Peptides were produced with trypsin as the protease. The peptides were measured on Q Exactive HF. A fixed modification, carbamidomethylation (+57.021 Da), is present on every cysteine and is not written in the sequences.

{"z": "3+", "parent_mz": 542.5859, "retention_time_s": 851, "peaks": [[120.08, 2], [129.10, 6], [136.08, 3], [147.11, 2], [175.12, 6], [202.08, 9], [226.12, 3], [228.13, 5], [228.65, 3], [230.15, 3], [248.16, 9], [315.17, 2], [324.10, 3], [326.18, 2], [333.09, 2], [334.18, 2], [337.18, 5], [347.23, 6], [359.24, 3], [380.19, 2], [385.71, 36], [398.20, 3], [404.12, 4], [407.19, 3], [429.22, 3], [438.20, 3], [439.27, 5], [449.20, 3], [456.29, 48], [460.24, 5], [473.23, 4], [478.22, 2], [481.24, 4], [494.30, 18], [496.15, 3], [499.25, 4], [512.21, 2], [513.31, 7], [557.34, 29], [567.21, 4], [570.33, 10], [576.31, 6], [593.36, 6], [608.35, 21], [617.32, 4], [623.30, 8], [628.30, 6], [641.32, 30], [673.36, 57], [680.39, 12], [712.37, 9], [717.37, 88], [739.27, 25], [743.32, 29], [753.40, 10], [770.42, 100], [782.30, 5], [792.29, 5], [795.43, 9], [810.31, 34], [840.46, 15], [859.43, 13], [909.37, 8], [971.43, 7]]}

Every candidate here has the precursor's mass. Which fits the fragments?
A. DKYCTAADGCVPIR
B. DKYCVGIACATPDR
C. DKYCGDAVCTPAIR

C

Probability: 99%
Fragment ions: 136.08 Imm-Y; 175.12 y1; 226.12 b2-H2O; 228.65 y4++; 333.09 internal-CGD; 359.24 y3; 404.12 internal-CGDA; 407.19 b3; 439.27 y4-NH3; 456.29 y4; 496.15 internal-YCGD; 557.34 y5; 717.37 y6; 739.27 b6; 792.29 b7-H2O; 810.31 b7; 909.37 b8